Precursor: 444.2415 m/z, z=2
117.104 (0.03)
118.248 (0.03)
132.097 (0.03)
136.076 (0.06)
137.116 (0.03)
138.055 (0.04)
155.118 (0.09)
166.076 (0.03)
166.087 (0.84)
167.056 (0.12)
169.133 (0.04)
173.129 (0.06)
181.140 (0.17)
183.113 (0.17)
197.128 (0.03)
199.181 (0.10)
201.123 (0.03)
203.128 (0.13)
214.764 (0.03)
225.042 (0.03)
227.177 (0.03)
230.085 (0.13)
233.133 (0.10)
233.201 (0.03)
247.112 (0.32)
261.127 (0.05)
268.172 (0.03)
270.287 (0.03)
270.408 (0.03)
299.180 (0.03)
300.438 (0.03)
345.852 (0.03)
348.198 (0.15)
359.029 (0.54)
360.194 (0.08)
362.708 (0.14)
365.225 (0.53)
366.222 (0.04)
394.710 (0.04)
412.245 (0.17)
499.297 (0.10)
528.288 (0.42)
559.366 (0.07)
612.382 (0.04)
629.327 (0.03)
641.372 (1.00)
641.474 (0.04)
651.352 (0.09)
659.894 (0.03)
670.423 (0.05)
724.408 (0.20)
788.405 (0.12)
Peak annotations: y1 (181.140), y2 (268.172), y3 (365.225), y4 (528.288), y5 (641.372), y6 (788.405), y6 2+ (394.710), b2 (247.112), b3 (360.194), y3-NH3 (348.198), y6-CH4SO (724.408), y6-CH4SO 2+ (362.708), b2-CH4SO (183.113), precursor-CH4SO 2+ (412.245), internal M[Oxidation]L-CO (233.133), internal M[Oxidation]L (261.127), imm. Y (136.076)
Ranked matches:
1) VM[Oxidation]LYPSR[Label:13C(6)] 0.99
Modifications: oxidation on M2 and a heavy SILAC label on R7 | Theoretical neutral mass: 886.4678 Da | Backbone bonds with an ion: 6 of 6 | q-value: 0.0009 | Protein: Large ribosomal subunit protein eL33 (RPL35A, P18077) | Residues whose order the peaks leave open: none

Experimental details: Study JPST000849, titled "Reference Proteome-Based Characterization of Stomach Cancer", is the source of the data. The sample is from Homo sapiens. Conditions of this sample: strain: MKN-45; material: cells; health: stomach cancer; fraction: fraction 7. The proteins had been digested by trypsin. The instrument in this experiment was Q Exactive; ions were fragmented by HCD.